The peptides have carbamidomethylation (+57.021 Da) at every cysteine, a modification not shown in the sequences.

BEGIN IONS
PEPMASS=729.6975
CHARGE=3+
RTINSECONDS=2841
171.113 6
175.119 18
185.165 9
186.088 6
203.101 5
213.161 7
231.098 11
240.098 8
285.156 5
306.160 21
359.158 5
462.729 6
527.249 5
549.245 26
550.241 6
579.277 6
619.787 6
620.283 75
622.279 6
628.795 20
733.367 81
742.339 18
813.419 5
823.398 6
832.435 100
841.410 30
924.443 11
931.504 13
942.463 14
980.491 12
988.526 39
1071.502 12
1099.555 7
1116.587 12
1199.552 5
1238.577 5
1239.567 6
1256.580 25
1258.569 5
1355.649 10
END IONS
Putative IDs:
1) KFESSYVTEQGVVLANEMR (almost certain, 99%)
Modifications: none
Precursor mass error: +1.3 ppm
Matched intensity: 93%
Protein: ATP-dependent zinc metalloprotease FtsH (ftsH, Q0RBH5)
Position in protein: 72-90
Organism: Frankia alni
Measured neutral mass: 2186.071 Da
Residues whose order the peaks leave open: K1-S5, N16-E17
Fragment matches: 832.435 = y7, 733.367 = y6, 620.283 = y5, 988.526 = y9, 841.410 = b7, 549.245 = y4, 1256.580 = b11, 306.160 = y2, 628.795 = b11^2+, 175.119 = y1, 742.339 = b6, 942.463 = b8, 931.504 = y8, 1116.587 = y10, 1071.502 = b9, 924.443 = b8-18, 231.098 = internal TE, 1355.649 = b12, 185.165 = internal VL-28, 1099.555 = y10-17, 213.161 = internal VL, 462.729 = b8-18^2+, 186.088 = internal QG, 619.787 = b11-18^2+, 823.398 = b7-18, 579.277 = b5, 359.158 = internal TEQ, 1238.577 = b11-18, 1199.552 = b10, 813.419 = a7, 203.101 = internal TE-28, 527.249 = b9-18^2+, 285.156 = internal QGV

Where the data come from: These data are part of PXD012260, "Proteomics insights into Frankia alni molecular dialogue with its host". This sample is of Frankia alni ACN14a origin. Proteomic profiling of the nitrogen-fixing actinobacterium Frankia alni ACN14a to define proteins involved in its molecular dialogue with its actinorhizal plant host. Sample conditions: strain: ACN14a. Digestion of the proteins employed trypsin. Acquired on Q Exactive.